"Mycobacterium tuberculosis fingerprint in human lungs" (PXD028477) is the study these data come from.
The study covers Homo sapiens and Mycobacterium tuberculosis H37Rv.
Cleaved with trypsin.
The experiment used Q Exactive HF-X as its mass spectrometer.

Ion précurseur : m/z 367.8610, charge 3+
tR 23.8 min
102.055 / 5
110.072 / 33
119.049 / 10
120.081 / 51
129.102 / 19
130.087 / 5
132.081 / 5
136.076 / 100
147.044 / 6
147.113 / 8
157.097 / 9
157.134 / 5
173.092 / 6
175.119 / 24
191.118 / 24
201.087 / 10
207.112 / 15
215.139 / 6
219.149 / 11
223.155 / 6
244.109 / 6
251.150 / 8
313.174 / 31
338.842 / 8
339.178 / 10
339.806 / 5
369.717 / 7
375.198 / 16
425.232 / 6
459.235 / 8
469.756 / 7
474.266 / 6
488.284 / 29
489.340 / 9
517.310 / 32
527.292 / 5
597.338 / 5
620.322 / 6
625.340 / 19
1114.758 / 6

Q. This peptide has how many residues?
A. The peptide has 9 residues.

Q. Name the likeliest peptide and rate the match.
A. YAELHLAER
Confidence: 0.99

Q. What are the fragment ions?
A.
175.119 y1
375.198 y3
488.284 y4
625.340 y5
313.174 y5++
369.717 y6++
469.756 y8++
425.232 y7-H2O++
207.112 a2
173.092 int AE-CO
201.087 int AE
223.155 int LH-CO
251.150 int LH
102.055 imm E
110.072 imm H
136.076 imm Y

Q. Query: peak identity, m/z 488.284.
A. m/z 488.284 is due to y4, that is, the last 4 residues (LAER), charge 1+.

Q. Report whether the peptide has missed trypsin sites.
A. None were missed.